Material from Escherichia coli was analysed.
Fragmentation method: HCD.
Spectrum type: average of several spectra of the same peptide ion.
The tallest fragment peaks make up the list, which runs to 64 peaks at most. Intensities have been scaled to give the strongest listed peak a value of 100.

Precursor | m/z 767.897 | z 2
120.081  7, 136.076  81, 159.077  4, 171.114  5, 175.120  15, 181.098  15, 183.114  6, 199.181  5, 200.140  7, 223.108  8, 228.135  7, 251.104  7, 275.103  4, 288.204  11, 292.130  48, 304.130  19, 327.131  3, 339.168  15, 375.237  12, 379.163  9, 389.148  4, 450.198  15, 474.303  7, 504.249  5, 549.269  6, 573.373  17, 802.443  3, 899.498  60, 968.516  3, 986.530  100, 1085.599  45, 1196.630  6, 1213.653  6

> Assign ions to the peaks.
136.076: imm. Y, 159.077: b2, 175.120: y1, 200.140: int QV-CO, 223.108: int SY-CO, 228.135: int QV, 251.104: int SY, 288.204: y2, 292.130: int YQ, 304.130: b3-H2O, 327.131: int PND, 375.237: y3, 379.163: int SYQ, 450.198: b4, 474.303: y4, 549.269: b5, 573.373: y5, 802.443: y7, 899.498: y8, 968.516: y9-H2O, 986.530: y9, 1085.599: y10, 1196.630: y11-NH3, 1213.653: y11

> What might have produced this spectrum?
  ASYQVSPNDVVSIR (confidence 0.99)

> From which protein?
Small ribosomal subunit protein uS4 (rpsD, P0A7V8), residues 133 to 146.